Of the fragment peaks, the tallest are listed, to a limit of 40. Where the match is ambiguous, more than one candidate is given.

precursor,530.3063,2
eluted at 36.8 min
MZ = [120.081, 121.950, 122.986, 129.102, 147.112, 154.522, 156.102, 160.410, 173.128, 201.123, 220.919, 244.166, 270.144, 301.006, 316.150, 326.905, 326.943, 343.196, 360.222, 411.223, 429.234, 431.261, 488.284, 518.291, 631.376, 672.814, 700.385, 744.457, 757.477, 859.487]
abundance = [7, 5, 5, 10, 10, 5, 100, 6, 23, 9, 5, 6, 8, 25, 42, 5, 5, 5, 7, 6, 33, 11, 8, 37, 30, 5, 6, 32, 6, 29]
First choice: K(lac)DLLSANVK (confidence 0.90)
PTMs: lactylation on K1; Calculated mass: 1058.5972 Da; Precursor mass error: +0.8 ppm; Matched intensity: 59%; Measured neutral mass: 1058.598 Da; Stretches of unproven order: N7-V8
Marked peaks: 129.102 -> y1-H2O, 147.112 -> y1, 173.128 -> a1, 201.123 -> int. LS, 316.150 -> b2, 343.196 -> y3-NH3, 360.222 -> y3, 411.223 -> b3-H2O, 429.234 -> b3, 431.261 -> y4, 518.291 -> y5, 631.376 -> y6, 700.385 -> b6, 744.457 -> y7, 859.487 -> y8

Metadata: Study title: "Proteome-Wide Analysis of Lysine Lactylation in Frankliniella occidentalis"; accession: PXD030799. The sample was obtained from Frankliniella sp. BIOUG14947-G11. Survey of lysine lactylation across the proteome of the western flower thrips, a vector of plant viruses. Whole thrips proteins were digested and lactylated peptides were enriched with an anti-lactyllysine antibody; there are no experimental groups. Recorded for this sample: material: whole insect; extract: anti-lactyllysine immunoaffinity enrichment. Protein digestion was performed with trypsin. The instrument in this experiment was Q Exactive HF; ions were fragmented by HCD.